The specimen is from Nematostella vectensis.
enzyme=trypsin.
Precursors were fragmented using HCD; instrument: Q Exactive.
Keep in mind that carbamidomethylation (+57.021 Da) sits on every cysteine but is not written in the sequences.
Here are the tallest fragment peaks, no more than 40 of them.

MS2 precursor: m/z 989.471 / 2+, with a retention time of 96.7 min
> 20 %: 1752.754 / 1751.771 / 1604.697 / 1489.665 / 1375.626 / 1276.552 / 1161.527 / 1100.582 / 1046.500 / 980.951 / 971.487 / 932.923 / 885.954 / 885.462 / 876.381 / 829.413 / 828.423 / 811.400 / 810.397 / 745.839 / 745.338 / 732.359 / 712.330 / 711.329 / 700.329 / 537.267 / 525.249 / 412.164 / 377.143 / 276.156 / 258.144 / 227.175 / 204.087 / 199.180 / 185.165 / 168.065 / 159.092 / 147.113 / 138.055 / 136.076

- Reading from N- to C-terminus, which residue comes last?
  K (lysine).

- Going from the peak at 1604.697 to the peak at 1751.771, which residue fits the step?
  The peaks are 147.074 apart, matching phenylalanine (F) with residue mass 147.068.

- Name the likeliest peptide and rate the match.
  ILFDNVDDSMKYNFEK [firm, 99%]

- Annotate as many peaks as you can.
  immonium Y at 136.076 | y1 at 147.113 | a2 at 199.180 | b2 at 227.175 | y2-H2O at 258.144 | y2 at 276.156 | internal FDN at 377.143 | y4 at 537.267 | y5 at 700.329 | b12-H2O++ at 712.330 | y12++ at 745.338 | y12++ M+1 at 745.839 | y6-NH3 at 811.400 | y6 at 828.423 | y14++ at 876.381 | y15++ at 932.923 | precursor-NH3++ at 980.951 | y8 at 1046.500 | y9 at 1161.527 | y10 at 1276.552 | y11 at 1375.626 | y12 at 1489.665 | y13 at 1604.697 | y14 at 1751.771

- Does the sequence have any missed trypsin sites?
  It contains 1, located after K11.

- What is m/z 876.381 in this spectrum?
  Assignment for m/z 876.381: y14++, i.e. the last 14 residues (FDNVDDSMKYNFEK), charge 2+.